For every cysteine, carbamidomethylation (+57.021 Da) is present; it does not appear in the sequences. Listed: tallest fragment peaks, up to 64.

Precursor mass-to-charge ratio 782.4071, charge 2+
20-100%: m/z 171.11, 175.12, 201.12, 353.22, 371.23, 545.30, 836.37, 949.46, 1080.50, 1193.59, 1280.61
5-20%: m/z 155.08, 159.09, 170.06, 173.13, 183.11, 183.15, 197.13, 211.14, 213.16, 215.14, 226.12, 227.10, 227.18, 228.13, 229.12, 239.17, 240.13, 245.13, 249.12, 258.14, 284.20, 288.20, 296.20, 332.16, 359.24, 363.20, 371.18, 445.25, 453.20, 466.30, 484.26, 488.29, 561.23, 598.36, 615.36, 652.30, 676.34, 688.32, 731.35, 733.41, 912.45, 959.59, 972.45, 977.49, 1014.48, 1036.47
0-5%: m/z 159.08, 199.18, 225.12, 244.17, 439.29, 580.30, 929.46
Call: GLISLMLCMGEALR (99%)
PTMs: only the fixed ones; Calculated monoisotopic mass: 1562.7983 Da; Explained intensity: 70%; Bond coverage: 12 of 13; Stretches of unproven order: G1-L2
Annotation: b(2) at 171.11, internal IS-CO at 173.13, y(1) at 175.12, internal IS-H2O at 183.11, internal LI-CO at 199.18, internal IS at 201.12, internal LI at 227.18, internal LM at 245.13, b(3) at 284.20, y(2) at 288.20, internal SLM at 332.16, b(4)-H2O at 353.22, y(3) at 359.24, b(4) at 371.23, internal ISLM at 445.25, b(5)-H2O at 466.30, y(4) at 488.29, y(5) at 545.30, b(6) at 615.36, y(6) at 676.34, y(7) at 836.37, y(8) at 949.46, y(9) at 1080.50, y(10) at 1193.59, y(11) at 1280.61

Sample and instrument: Species: Nicotiana benthamiana. Conditions of this sample: material: leaf; treatment: biotin labelling; time: 2 h; extract: streptavidin enrichment of biotinylated proteins. The sample was digested using trypsin. The mass spectrometer used was Q Exactive, with HCD as the fragmentation method.